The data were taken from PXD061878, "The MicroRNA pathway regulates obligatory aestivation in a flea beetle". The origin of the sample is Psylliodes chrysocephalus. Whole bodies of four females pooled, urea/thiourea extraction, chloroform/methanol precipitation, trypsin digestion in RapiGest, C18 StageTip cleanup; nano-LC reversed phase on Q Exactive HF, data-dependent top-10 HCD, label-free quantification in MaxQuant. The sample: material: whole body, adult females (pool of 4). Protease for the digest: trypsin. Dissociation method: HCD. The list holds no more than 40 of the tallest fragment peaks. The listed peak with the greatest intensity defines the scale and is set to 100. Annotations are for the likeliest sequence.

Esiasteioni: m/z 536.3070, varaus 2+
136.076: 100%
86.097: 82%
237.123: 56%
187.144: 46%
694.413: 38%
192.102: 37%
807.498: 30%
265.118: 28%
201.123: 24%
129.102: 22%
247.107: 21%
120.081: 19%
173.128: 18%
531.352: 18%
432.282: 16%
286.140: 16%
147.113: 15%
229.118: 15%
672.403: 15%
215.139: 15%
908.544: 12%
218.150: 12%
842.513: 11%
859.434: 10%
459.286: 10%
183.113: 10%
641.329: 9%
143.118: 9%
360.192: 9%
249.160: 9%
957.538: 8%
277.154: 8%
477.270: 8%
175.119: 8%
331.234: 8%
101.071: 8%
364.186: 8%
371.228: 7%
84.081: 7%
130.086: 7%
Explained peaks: 136.076 imm. Y, 86.097 imm. L/I, 237.123 a2+, 187.144 internal TI-CO, 694.413 y6+, 807.498 y7+, 265.118 b2+, 201.123 y2-NH3+, 129.102 y1-H2O+, 247.107 b2-H2O+, 531.352 y5+, 432.282 y4+, 147.113 y1+, 215.139 internal TI, 908.544 y8+, 218.150 y2+, 360.192 b3-H2O+, 249.160 internal IY-CO, 277.154 internal IY, 477.270 internal TIYV, 331.234 y3+, 364.186 internal YVT, 84.081 imm. K-NH3, 130.086 y1-NH3+
Sequence: YTIYVTIAK
Posterior probability: 99%
Close rivals: n/a
PTMs: none | Precursor error: -1.6 ppm | From protein: Reelin domain-containing protein (PSYICH_LOCUS9576, A0A9P0CTB3) | Protein's organism: Psylliodes chrysocephalus | Measured neutral mass: 1070.599 Da | Residues the ladder does not order: none
Probable second peptide in the scan: LDGLNVAQLK [z=2] - 229.118 b2+, 286.140 b3+, 672.403 y6+, 842.513 y8+, 957.538 y9+